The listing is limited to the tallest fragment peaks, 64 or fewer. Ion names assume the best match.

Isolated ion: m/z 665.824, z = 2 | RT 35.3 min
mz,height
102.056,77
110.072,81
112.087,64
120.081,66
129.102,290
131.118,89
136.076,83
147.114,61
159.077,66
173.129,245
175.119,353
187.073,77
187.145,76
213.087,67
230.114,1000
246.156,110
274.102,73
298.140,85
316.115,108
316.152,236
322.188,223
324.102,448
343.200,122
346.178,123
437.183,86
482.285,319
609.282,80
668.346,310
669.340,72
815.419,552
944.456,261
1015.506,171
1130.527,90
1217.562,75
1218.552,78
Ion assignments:
y7 815.419
y1 175.119
y4 482.285
y6 668.346
y8 944.456
a2 173.129
b3 316.152
y9 1015.506
y2 246.156
int. DAE 316.115
y10 1130.527
b3-H2O 298.140
imm H 110.072
y11(2+) 609.282
imm E 102.056
int. DA 187.073
y11 1217.562
imm F 120.081
int. DA-CO 159.077
imm R-NH3 112.087
Possible sequences:
1) LSDAEFADHVAR (prob. 99%)
Theoretical neutral mass: 1329.6313 Da; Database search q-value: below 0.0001; Organism: Paracoccus denitrificans; Neutral mass: 1329.633 Da; Residues whose order the peaks leave open: A7-D8, H9-V10

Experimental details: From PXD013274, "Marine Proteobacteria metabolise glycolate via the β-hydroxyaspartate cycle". Sample origin: Paracoccus denitrificans PD1222. Conditions of this sample: strain: PD1222; material: cells; time: mid-exponential phase; extract: SDS lysate, tryptic peptides (SP3). The enzyme used for digestion was trypsin. Spectra from Q Exactive.